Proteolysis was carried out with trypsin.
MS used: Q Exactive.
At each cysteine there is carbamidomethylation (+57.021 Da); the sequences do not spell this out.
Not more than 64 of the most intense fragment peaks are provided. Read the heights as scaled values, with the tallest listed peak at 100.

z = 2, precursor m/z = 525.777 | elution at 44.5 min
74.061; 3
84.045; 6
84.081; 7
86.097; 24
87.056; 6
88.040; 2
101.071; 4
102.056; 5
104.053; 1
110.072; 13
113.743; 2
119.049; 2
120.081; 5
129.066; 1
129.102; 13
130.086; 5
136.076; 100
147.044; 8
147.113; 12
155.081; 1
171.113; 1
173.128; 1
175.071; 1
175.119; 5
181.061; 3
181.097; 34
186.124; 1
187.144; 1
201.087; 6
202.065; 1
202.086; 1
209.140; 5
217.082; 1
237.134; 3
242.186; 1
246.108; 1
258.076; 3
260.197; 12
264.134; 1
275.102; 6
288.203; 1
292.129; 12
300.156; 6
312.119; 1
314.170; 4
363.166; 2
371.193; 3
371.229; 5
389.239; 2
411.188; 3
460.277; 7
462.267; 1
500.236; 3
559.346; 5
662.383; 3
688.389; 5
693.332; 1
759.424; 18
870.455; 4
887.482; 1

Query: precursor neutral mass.
Evaluating 2 × (m/z − 1.00728) gives 1049.539 Da.

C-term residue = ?
Lysine, written K.

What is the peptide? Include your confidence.
YQAEVAELK
Match probability: 99%

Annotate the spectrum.
147.11 y(1), 260.20 y(2), 389.24 y(3), 460.28 y(4), 559.35 y(5), 688.39 y(6), 759.42 y(7), 887.48 y(8), 292.13 b(2), 363.17 b(3), 129.10 y(1)-H2O, 130.09 y(1)-NH3, 242.19 y(2)-H2O, 371.23 y(3)-H2O, 870.46 y(8)-NH3, 275.10 b(2)-NH3, 264.13 a(2), 171.11 int VA, 201.09 int AE, 300.16 int AEV, 314.17 int AEL, 371.19 int AEVA, 84.05 imm(E-H2O), 84.08 imm(K-NH3), 86.10 imm(L/I), 101.07 imm(Q), 102.06 imm(E), 136.08 imm(Y)

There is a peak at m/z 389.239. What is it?
The ion observed at m/z 389.239 is y(3). It represents the last 3 residues (ELK), charge 1+.